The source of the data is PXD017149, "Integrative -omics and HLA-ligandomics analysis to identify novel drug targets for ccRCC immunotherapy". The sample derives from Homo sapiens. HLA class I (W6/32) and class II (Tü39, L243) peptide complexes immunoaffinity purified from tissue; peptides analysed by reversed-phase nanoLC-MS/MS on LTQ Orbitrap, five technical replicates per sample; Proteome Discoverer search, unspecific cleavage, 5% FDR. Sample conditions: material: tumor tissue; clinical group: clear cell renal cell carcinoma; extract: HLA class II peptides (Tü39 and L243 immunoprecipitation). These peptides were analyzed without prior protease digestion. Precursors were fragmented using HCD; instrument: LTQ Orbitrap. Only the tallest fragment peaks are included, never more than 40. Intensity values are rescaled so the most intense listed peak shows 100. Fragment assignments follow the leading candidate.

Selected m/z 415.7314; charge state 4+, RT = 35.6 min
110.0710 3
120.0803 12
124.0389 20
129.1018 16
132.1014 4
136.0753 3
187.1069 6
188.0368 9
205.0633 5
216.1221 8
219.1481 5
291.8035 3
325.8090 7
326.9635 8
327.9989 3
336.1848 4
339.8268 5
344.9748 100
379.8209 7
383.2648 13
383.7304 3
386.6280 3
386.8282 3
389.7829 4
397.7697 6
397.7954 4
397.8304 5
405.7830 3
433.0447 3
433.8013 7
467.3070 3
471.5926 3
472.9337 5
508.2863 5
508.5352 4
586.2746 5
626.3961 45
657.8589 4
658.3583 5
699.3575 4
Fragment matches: 129.10 b2(2+), 336.18 b6(2+), 508.29 b9(2+)
Leading candidate: KKDGEISRTVSSQKP - 0.60 or anything else - 0.40